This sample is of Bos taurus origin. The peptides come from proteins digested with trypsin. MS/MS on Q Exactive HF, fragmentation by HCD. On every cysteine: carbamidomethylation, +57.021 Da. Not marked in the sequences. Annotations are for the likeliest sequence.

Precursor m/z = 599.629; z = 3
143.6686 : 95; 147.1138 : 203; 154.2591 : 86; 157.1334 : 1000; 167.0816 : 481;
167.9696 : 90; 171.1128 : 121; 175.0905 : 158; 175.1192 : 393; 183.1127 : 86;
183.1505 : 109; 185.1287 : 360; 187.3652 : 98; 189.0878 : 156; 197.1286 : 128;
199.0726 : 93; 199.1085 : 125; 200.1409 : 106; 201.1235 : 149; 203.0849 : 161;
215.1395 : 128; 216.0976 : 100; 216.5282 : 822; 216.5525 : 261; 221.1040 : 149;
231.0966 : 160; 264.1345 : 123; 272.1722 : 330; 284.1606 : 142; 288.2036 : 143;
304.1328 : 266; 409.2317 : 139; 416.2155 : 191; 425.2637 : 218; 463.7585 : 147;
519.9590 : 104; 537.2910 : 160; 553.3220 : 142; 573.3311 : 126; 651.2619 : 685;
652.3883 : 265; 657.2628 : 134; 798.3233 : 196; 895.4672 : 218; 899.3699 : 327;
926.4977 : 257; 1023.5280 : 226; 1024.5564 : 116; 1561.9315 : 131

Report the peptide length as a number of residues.
15 residues in total.

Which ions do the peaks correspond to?
y1+ +R at 175.1192; y2+ +L at 288.2036; y3+ +H at 425.2637; y4+ +Q at 553.3220; y5+ +V at 652.3883; y7+ +NE at 895.4672; y8+ +Q at 1023.5280; b6-H2O+ at 657.2628

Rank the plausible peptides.
QMENTAVQNEVQHLR 0.99

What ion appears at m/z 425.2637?
The m/z 425.2637 peak is y3+, meaning the last 3 residues (HLR), charge 1+.

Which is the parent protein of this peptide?
Thyroid hormone receptor interactor 11 (TRIP11, A0A3Q1MQ84), residues 1553 to 1567.

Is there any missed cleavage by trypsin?
None present.